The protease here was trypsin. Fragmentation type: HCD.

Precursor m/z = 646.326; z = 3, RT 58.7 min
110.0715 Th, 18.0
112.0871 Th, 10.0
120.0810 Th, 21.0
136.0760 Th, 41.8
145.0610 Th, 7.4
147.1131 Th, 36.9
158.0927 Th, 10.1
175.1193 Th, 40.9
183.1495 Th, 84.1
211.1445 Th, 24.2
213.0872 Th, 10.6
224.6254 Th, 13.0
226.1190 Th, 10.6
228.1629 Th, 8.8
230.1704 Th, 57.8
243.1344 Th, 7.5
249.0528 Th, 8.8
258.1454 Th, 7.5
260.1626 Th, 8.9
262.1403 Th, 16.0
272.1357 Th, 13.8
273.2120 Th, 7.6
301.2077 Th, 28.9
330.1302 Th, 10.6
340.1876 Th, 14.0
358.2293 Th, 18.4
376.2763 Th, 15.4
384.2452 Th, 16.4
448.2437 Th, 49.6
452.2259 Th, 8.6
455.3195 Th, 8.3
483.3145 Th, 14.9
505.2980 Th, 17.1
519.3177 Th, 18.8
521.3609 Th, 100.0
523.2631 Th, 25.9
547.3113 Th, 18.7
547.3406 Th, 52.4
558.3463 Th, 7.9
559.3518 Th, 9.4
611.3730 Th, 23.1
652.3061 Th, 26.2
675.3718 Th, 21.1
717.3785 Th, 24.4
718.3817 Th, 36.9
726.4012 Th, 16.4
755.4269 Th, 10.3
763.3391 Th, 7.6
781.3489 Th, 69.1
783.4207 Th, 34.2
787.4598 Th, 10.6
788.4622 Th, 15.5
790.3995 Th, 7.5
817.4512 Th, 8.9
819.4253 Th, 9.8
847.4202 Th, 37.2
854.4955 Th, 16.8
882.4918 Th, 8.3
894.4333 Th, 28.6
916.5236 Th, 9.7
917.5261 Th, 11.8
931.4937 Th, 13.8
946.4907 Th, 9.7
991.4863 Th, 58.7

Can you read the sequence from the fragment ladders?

From precursor m/z 646.326 and charge 3+, the neutral mass comes to 1935.956 Da.

Here is the y series, read from the C-terminus and starting from water plus a proton (19.018):
y1 175.1193: +156.1015 = R
y3 452.2259: +277.1066 = a mass that would fit N + Y
y4 523.2631: +71.0372 = A
y5 652.3061: +129.0430 = E
y6 781.3489: +129.0428 = E
y7 894.4333: +113.0844 = L/I
y8 991.4863: +97.0530 = P
Between the last y ion and the whole peptide (MH+): 945.48 = a gap that this step does not resolve

Beginning at a proton (1.007), read the b ions from the N-terminus:
b1 301.2077: +300.2004 = A with the terminal +229.16
b2 448.2437: +147.0360 = M(+15.99)
b3 547.3113: +99.0676 = V
b4 675.3718: +128.0605 = Q
b5 790.3995: +115.0277 = D
b6 847.4202: +57.0207 = G
b7 946.4907: +99.0705 = V

These singly charged ions give only part of the sequence: [TMT6plex]-AM[Oxidation]VQDGVPLEEA[277.1066]R. L = Leu or Ile.

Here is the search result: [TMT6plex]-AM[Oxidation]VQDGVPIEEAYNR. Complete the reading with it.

The gap of 277.1066 is YN, calculated 277.106.
Calculated mass 1935.956 Da; observed 1935.956 Da.

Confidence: firm
Labelled peaks: 781.3489 [y6] | 991.4863 [y8] | 230.1704 [tag ion] | 448.2437 [b2] | 136.0760 [imm. Y] | 175.1193 [y1] | 847.4202 [b6] | 783.4207 [b6-CH4SO] | 301.2077 [b1] | 894.4333 [y7] | 652.3061 [y5] | 523.2631 [y4] | 611.3730 [b4-CH4SO] | 675.3718 [b4] | 519.3177 [a3] | 547.3113 [b3] | 726.4012 [b5-CH4SO] | 384.2452 [b2-CH4SO] | 483.3145 [b3-CH4SO] | 340.1876 [internal PIE] | 272.1357 [y2-NH3] | 330.1302 [internal EEA] | 158.0927 [y1-NH3] | 112.0871 [imm. R-NH3] | 819.4253 [a6] | 946.4907 [b7] | 452.2259 [y3] | 882.4918 [b7-CH4SO] | 763.3391 [y6-H2O] | 273.2120 [a1] | 790.3995 [b5]